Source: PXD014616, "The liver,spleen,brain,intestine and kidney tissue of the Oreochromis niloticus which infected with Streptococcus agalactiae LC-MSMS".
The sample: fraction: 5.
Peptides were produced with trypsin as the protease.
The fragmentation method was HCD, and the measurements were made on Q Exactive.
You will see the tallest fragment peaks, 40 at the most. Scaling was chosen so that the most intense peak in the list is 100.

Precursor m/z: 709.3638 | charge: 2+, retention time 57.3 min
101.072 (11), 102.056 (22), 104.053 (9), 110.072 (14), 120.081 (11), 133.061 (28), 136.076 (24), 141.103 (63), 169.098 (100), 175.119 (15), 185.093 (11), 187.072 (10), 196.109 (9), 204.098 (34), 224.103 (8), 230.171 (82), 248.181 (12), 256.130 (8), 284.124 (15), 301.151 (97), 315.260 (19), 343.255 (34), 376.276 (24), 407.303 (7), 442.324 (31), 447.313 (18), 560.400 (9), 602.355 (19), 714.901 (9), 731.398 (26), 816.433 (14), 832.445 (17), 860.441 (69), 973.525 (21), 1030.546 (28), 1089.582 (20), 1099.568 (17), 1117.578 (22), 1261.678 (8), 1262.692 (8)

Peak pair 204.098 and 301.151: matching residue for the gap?
The peaks are 97.053 apart, matching proline (P) with residue mass 97.053.

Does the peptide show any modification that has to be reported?
Yes, list a TMT 6/10/11-plex tag on the N-terminus and carbamidomethylation on C3.

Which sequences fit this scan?
(+229.16)-IVC(+57.02)EELGSPAN
Estimated confidence: very strong

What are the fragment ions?
102.056 → immonium E
133.061 → y(1)
141.103 → int. PA-CO
169.098 → int. PA
185.093 → int. SP
187.072 → y(2)-NH3
204.098 → y(2)
230.171 → cleaved tag
256.130 → int. SPA
284.124 → y(3)-NH3
301.151 → y(3)
315.260 → a(1)
343.255 → b(1)
442.324 → b(2)
602.355 → b(3)
731.398 → b(4)
832.445 → a(5)
860.441 → b(5)
973.525 → b(6)
1030.546 → b(7)
1089.582 → a(8)
1099.568 → b(8)-H2O
1117.578 → b(8)

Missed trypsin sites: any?
No.

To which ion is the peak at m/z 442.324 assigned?
m/z 442.324 is labelled b(2), which refers to the first 2 residues (IV), charge 1+.

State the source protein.
Phosphoglucomutase 1 (efcab7, I3JQE6), residues 308 to 318.

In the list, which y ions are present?
y1, y2 and y3.